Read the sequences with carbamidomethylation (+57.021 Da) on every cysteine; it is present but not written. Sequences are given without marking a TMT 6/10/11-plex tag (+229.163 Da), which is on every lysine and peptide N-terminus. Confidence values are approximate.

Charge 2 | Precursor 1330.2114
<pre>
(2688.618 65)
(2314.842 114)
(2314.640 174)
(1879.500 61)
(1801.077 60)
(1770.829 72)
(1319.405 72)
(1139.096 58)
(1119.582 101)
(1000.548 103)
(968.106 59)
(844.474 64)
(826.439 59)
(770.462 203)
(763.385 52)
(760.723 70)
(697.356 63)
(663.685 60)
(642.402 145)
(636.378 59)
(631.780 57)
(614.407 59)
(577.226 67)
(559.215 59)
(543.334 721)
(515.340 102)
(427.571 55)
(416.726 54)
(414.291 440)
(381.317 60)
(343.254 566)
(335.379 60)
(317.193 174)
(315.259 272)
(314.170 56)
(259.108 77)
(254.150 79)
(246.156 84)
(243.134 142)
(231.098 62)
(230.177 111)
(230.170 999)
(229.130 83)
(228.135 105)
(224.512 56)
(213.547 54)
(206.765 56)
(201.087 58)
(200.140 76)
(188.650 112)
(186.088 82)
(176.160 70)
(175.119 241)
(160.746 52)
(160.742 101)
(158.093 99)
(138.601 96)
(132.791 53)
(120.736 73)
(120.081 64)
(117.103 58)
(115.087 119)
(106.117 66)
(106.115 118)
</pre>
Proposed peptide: LAEVQTELANIEFENGILEAAR [0.90]
Calculated mass: 2658.4068 Da | Mass error: +0.6 ppm | Backbone bonds with an ion: 10 of 21 | From protein: Nuclear autoantigenic sperm protein homolog (Nasp, Q9I7K6) | Residues: 283-304 | Cleavage: one end was not made by the enzyme | Order not fixed by the main ion series: T6-E7, L8-E12, F13-E19
Marked peaks:
175.119,y1 +R
246.156,y2 +A
317.193,y3 +A
1119.582,y10
343.254,b1 +L
414.291,b2 +A
543.334,b3 +E
642.402,b4 +V
770.462,b5 +Q
1000.548,b7 +TE
158.093,y1-NH3
229.130,y2-NH3
826.439,y8-NH3
315.259,a1
515.340,a3
614.407,a4
186.088,internal AN
200.140,internal VQ-CO
201.087,internal AE
228.135,internal VQ
231.098,internal TE
243.134,internal EL
314.170,internal ELA
120.081,F immonium
230.170,whole tag

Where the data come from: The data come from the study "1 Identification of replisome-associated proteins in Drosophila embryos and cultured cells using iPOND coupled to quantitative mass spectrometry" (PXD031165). This one is from Drosophila melanogaster. Conditions of this sample: material: whole embryos; time: 3-5 h after egg laying (post-MZT); extract: iPOND streptavidin pull-down of EdU-labelled nascent chromatin; multiplexed conditions: EdU pulse and thymidine chase replicates. Protein digestion was performed with trypsin. The technique used to fragment the peptides was HCD.